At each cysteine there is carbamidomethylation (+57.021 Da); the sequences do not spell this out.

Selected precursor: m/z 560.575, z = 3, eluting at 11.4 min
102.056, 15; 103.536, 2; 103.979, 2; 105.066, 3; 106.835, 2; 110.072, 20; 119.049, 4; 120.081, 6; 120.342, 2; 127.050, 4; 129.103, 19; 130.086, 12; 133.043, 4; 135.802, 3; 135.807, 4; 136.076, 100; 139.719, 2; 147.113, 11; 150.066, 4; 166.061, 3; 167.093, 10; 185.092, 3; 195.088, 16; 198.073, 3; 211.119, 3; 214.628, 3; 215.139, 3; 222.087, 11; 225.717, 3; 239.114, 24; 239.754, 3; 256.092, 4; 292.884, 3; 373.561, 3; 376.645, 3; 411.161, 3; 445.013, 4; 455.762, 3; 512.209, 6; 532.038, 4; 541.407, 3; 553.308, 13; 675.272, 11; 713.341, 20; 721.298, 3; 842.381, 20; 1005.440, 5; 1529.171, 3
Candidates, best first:
1) THGSEYYECSRYK | confident, 99%
Molecular formula: C72H102N20O25S
Bond coverage: 7 of 12
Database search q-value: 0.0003
Source protein: E3 ubiquitin-protein ligase ARIH2 (Arih2, Q9Z1K6)
Protein positions: 331-343
Organism: Mus musculus
Neutral mass: 1678.703 Da
Annotation:
147.113: y_1
553.308: y_4
713.341: y_5
842.381: y_6
1005.440: y_7
721.298: y_11(2+)
239.114: b_2
512.209: b_5
675.272: b_6
129.103: y_1-H2O
130.086: y_1-NH3
211.119: a_2
167.093: internal HG-CO
195.088: internal HG
411.161: internal HGSE
102.056: E immonium
110.072: H immonium
133.043: C(cam) immonium
136.076: Y immonium

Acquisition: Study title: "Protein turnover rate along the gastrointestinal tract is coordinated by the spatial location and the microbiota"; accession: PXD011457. Organism of origin: Mus musculus. Digested with trypsin. The fragments were produced by HCD.